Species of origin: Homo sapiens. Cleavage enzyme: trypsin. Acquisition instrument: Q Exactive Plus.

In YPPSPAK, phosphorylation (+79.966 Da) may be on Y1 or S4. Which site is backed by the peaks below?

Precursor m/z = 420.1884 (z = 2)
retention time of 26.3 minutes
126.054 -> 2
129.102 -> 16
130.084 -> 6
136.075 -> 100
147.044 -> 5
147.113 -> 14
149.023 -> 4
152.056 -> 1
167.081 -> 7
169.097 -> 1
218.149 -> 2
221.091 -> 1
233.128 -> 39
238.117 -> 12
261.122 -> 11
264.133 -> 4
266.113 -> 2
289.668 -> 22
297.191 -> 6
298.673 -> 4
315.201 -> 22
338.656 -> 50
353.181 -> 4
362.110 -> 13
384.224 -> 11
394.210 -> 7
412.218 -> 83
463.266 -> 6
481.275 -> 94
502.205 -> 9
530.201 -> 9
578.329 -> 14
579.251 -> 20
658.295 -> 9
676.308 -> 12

The modified site is S4, giving YPPS(ph)PAK. The ions y6²⁺ at 338.656, y5 at 579.251 and y6 at 676.308 fit S4 and not Y1.

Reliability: 99%
Labelled peaks: y1 +K at 147.113, y2 +A at 218.149, y3 +P at 315.201, y5 +PS(ph) at 579.251, y6 +P at 676.308, y6²⁺ at 338.656, b2 +YP at 261.122, y1-H2O at 129.102, y1-NH3 at 130.084, y3-H2O at 297.191, y4-H3PO4 at 384.224, y5-H3PO4 at 481.275, y6-H3PO4 at 578.329, y6-H2O at 658.295, y6-H3PO4²⁺ at 289.668, a2 at 233.128, int PA at 169.097, int PPS(ph) at 362.110, int PPS(ph)PA at 530.201, imm. Y at 136.075